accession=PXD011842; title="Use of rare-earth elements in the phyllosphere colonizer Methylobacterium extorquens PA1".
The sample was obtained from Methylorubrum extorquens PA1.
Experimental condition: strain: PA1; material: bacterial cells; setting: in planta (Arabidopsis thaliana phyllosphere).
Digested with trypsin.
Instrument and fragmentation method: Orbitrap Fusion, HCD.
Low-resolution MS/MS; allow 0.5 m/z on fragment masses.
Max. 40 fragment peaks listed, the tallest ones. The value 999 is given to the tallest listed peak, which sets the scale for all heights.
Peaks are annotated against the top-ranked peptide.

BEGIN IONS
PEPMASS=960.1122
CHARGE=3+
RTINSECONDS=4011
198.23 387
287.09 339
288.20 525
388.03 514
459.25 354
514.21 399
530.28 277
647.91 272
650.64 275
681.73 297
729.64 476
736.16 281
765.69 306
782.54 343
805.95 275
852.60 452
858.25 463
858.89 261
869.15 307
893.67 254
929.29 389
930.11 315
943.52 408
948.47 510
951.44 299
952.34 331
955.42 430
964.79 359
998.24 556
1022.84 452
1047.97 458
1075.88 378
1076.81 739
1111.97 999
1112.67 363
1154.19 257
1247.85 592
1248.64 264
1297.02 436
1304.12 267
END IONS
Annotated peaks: b3 (287.09), y2 (288.20), b12²⁺ (647.91), b13²⁺ (729.64), y7 (852.60), b16²⁺ (858.25), b17²⁺ (893.67), b18²⁺ (929.29), y8 (951.44), b19²⁺ (964.79), y9 (1022.84), y24²⁺ (1297.02)
Peptide call: SAQVSEGHDMDHYAADAAAVAQHLDLR (90%)
Mods: none | Chemical formula: C120H184N38O43S | Mass error: +1.7 ppm | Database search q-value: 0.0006 | Order not fixed by the main ion series: S1-Q3, V4-H12, A14-D16, A21-D25, L26-R27